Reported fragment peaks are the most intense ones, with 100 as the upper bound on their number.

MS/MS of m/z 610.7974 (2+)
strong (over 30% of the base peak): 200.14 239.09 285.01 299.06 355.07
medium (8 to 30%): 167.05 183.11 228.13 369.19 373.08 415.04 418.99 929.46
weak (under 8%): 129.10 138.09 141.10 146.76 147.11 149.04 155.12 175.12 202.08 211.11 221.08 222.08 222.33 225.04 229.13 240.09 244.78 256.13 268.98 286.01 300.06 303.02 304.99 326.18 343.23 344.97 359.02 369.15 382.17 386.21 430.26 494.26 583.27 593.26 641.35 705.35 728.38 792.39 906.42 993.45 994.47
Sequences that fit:
- NLSNSPNSM[Oxidation]IK (fairly confident, 90%)
Modified residues: oxidation on M9
Molecular formula: C49H85N15O19S
Error: -5.3 ppm
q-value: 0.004
From protein: Activating transcription factor 7-interacting protein 2 (Atf7ip2, Q3UL97)
Location: 253-263
Organism: Mus musculus
Precursor neutral mass: 1219.580 Da
Ion assignments:
* 147.11 = y1+
* 494.26 = y4+
* 705.35 = y6+
* 792.39 = y7+
* 906.42 = y8+
* 993.45 = y9+
* 228.13 = b2+
* 129.10 = y1-H2O+
* 343.23 = y3-CH4SO+
* 430.26 = y4-CH4SO+
* 641.35 = y6-CH4SO+
* 728.38 = y7-CH4SO+
* 929.46 = y9-CH4SO+
* 211.11 = b2-NH3+
* 200.14 = a2+

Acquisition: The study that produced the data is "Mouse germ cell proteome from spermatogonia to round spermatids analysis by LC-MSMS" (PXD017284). Origin (species): Mus musculus. Sample details: material: male germ cells; fraction: fraction 3. Digest: trypsin. Acquisition details: instrument Q Exactive HF, fragmentation HCD.